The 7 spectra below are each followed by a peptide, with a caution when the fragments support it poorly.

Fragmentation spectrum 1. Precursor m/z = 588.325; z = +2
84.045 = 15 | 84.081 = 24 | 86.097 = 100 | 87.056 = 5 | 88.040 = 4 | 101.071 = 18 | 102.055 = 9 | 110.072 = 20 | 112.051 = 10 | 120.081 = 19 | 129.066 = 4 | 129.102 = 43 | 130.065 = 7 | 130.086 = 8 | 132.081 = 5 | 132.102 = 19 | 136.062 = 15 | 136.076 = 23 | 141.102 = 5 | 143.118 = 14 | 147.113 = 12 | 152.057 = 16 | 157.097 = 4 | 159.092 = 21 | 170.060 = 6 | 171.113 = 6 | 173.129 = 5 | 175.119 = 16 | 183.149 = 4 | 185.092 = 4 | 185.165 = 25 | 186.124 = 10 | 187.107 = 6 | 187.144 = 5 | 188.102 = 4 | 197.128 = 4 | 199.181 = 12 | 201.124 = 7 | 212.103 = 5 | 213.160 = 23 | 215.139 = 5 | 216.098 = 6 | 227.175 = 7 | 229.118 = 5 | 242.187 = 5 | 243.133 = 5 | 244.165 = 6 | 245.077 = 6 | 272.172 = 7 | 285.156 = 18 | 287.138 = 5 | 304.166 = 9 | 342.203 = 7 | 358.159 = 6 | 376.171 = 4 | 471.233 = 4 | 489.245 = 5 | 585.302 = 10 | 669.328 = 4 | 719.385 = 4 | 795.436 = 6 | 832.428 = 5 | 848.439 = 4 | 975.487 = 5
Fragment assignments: -
Putative peptide: no peptide assigned
Neutral mass: 1174.635 Da

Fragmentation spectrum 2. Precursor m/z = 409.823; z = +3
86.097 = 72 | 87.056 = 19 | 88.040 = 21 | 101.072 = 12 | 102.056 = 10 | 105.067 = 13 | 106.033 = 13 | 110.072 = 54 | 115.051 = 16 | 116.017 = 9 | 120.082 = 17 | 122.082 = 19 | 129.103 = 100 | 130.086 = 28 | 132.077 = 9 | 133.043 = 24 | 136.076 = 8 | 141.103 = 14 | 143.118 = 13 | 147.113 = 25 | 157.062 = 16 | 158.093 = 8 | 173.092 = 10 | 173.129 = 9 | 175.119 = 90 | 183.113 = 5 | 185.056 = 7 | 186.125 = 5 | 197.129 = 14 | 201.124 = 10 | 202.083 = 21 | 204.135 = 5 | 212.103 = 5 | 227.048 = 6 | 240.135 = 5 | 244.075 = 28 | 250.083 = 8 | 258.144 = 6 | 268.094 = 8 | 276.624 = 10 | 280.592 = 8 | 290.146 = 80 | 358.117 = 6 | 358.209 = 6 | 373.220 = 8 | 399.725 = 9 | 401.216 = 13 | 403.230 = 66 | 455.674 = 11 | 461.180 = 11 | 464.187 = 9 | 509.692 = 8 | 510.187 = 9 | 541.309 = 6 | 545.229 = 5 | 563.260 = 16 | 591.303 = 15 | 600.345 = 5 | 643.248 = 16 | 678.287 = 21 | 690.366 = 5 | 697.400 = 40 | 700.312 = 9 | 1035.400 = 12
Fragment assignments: -
Putative peptide: none found
Neutral mass: 1226.447 Da

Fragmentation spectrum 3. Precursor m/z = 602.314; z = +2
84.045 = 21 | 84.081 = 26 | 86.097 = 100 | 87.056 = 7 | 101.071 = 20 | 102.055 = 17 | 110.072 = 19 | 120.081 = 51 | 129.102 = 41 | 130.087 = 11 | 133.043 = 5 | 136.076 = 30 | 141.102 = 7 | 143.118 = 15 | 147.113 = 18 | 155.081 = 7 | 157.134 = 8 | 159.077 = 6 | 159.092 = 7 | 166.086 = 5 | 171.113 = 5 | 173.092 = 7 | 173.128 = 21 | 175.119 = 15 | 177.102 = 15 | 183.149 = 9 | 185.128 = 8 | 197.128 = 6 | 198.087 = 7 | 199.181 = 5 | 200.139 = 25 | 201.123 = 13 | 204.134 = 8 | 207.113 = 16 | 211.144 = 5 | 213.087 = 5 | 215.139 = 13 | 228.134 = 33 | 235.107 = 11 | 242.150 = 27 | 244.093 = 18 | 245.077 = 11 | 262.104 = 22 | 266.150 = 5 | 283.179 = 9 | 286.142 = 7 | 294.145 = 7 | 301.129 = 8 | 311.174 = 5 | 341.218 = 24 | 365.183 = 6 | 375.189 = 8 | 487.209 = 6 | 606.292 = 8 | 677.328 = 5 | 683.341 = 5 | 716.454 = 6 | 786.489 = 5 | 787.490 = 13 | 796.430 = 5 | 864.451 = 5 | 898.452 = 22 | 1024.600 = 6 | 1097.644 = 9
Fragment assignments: -
Putative peptide: unidentified
Neutral mass: 1202.613 Da

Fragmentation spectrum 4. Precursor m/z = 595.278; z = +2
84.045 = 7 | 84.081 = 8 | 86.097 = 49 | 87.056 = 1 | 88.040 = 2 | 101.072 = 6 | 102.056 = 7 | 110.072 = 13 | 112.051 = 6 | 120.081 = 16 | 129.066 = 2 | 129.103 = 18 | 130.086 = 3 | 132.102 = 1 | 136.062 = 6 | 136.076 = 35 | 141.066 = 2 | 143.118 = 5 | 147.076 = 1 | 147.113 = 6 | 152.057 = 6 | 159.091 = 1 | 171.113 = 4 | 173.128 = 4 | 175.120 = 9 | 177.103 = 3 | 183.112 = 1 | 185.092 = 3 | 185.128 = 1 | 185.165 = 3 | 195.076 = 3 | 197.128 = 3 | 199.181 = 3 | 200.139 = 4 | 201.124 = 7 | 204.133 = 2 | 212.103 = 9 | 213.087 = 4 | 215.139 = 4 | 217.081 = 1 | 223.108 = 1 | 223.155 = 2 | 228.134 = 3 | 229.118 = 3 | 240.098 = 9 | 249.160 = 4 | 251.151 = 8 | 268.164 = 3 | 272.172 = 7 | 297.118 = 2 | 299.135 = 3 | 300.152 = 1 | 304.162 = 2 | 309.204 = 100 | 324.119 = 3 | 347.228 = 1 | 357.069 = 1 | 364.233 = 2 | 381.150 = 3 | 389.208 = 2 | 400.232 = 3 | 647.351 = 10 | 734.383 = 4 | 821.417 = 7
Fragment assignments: -
Putative peptide: not identified
Neutral mass: 1188.541 Da

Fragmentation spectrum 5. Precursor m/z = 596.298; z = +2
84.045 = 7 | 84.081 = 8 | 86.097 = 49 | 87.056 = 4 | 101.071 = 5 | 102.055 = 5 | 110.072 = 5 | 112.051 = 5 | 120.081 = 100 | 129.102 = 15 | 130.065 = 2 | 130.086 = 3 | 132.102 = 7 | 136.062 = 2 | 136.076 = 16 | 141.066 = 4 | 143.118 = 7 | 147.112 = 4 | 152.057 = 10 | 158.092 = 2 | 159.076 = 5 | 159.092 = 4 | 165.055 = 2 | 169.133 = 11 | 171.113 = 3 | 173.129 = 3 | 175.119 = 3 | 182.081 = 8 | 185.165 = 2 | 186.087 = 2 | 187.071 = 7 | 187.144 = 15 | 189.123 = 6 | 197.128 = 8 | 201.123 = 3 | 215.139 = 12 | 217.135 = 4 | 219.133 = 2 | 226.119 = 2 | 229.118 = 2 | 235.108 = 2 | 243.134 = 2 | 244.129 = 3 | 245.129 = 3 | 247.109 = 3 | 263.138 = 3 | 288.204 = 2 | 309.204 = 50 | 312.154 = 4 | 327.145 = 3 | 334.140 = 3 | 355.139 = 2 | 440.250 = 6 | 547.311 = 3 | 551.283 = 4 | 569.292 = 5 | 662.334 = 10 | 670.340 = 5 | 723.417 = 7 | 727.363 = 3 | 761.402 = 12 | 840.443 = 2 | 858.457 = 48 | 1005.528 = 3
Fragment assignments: -
Putative peptide: unknown
Neutral mass: 1190.581 Da

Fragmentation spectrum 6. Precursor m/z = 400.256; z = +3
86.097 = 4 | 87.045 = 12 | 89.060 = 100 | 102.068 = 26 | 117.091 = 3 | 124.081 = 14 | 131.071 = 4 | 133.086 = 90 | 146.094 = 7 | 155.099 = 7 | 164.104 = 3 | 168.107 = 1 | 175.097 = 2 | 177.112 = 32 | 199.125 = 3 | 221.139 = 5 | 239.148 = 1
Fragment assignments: -
Putative peptide: unidentified
Neutral mass: 1197.746 Da

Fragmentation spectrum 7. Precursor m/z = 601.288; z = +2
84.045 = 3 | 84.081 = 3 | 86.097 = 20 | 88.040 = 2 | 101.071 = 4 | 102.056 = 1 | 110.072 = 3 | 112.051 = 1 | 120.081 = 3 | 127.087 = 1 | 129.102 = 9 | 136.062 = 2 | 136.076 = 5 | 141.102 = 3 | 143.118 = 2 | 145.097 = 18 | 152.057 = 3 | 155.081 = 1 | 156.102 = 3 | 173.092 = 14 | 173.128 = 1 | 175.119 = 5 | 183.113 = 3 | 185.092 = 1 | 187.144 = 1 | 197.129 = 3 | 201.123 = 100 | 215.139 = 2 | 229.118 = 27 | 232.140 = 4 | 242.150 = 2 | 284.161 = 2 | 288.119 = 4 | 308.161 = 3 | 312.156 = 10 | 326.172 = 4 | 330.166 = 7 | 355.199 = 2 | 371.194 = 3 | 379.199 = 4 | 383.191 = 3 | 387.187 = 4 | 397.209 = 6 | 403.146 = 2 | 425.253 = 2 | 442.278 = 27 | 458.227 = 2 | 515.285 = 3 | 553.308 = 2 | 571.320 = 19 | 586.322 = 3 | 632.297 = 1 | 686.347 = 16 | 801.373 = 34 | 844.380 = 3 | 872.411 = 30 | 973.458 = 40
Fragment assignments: -
Putative peptide: unknown
Neutral mass: 1200.561 Da

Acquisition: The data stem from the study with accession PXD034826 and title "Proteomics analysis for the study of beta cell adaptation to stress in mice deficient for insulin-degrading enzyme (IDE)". The sample was sourced from Mus musculus. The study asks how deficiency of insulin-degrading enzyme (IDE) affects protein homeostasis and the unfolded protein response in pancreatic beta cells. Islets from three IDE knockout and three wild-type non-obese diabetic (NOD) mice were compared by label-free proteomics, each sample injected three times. Digestion: trypsin. Data acquired on timsTOF. Charge deconvolution was applied to those fragments whose charge was readable.